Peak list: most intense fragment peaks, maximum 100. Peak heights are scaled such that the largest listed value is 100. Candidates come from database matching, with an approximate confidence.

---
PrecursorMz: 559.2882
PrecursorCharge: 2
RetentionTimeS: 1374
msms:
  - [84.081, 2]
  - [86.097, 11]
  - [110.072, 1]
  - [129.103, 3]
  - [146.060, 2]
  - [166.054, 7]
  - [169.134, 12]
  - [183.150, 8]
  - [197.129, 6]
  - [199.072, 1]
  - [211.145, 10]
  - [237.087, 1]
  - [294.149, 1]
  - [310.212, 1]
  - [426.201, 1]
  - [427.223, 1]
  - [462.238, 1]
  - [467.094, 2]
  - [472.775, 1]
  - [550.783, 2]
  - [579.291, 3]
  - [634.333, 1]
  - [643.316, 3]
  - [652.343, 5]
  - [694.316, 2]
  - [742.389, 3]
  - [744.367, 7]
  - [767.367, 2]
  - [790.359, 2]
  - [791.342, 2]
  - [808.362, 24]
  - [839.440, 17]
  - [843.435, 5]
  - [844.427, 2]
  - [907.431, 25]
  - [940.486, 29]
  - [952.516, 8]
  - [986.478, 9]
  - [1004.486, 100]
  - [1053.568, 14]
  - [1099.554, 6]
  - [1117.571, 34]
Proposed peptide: LPVNDREKM[+15.9949] (99%)
Precursor error: +1.9 ppm; Cleavages seen: 7 of 8; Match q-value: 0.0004; Organism: Homo sapiens; Order not fixed by the main ion series: R6-E7
Ions assigned: y1 at 166.05; y2 at 294.15; y4 at 579.29; y5 at 694.32; y6 at 808.36; y7 at 907.43; y8 at 1004.49; b2 at 211.15; b3 at 310.21; b8 at 952.52; y6-CH4SO at 744.37; y6-H2O at 790.36; y6-NH3 at 791.34; y7-CH4SO at 843.44; y8-CH4SO at 940.49; y8-H2O at 986.48; a2 at 183.15; parent at 1117.57; internal-PV-CO at 169.13; internal-PV at 197.13; internal-PVND at 426.20; imm. K-NH3 at 84.08; imm. L/I at 86.10

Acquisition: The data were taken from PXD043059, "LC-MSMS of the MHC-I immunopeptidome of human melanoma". The sample is from Homo sapiens. The sample: extract: MHC class I immunoprecipitated peptides. Undigested sample; no protease applied. The mass spectrometer used for acquisition was orbitrap.